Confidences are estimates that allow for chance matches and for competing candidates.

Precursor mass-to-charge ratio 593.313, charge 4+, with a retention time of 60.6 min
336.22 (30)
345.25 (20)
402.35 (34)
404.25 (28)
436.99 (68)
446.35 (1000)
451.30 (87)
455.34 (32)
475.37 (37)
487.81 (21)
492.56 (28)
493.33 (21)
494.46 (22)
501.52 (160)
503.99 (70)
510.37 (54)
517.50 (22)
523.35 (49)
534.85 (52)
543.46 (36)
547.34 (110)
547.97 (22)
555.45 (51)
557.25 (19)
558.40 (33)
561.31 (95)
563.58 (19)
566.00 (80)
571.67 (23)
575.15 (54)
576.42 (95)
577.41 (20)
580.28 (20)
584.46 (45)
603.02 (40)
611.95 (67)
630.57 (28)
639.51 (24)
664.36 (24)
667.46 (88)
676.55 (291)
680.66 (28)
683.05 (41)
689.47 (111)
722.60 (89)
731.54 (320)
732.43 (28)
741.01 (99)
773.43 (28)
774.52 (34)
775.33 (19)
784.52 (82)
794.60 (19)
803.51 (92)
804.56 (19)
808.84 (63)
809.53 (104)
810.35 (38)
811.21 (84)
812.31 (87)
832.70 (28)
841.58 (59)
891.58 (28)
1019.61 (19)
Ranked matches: no peptide assigned

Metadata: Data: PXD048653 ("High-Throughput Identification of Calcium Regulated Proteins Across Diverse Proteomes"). The biological source of the sample is Homo sapiens. Conditions of this sample: strain: HEK293T; material: cell lysate, soluble fraction after heating; treatment: thermal gradient 42-62 °C (PISA); fraction: 2. Enzyme used for proteolysis: trypsin. Peptides were fragmented with CID and the spectra were recorded on Orbitrap Eclipse. Expect fragment mass errors of up to 0.5 m/z.